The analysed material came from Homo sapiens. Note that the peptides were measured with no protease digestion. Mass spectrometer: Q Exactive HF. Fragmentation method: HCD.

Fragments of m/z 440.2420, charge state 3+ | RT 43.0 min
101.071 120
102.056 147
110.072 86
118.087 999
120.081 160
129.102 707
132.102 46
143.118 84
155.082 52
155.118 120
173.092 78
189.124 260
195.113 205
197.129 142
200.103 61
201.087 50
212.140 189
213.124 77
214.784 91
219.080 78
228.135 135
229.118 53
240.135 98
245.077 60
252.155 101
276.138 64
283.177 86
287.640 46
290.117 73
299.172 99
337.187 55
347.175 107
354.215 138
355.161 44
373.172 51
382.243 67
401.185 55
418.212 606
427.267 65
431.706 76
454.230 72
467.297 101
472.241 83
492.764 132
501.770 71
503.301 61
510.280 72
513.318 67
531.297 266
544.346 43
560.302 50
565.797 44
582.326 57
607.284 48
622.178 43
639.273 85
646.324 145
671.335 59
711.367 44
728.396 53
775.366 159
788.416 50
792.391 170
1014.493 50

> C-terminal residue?
Residue: valine (V).

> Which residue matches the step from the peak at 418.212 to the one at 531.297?
The observed gap, 113.085, agrees with the residue mass of leucine or isoleucine (L/I), 113.084.

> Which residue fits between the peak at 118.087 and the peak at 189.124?
Gap: 71.037 | Match: alanine (A) | Residue mass: 71.037

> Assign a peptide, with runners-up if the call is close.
{"KM(+15.99)AAIDEKVQAV": "99%"}

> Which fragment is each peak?
101.071 = imm. Q; 102.056 = imm. E; 118.087 = y1; 189.124 = y2; 212.140 = b2-CH4SO; 276.138 = b2; 283.177 = b3-CH4SO; 290.117 = int M(+15.99)AA; 299.172 = y3-H2O; 347.175 = b3; 354.215 = b4-CH4SO; 355.161 = int DEK-H2O; 373.172 = int DEK; 401.185 = b4-NH3; 418.212 = b4; 427.267 = int KVQA; 467.297 = b5-CH4SO; 472.241 = int DEKV; 492.764 = b9-H2O++; 501.770 = b9++; 503.301 = a5; 531.297 = b5; 544.346 = y5; 565.797 = b10++; 582.326 = b6-CH4SO; 646.324 = b6; 711.367 = b7-CH4SO; 775.366 = b7; 788.416 = y7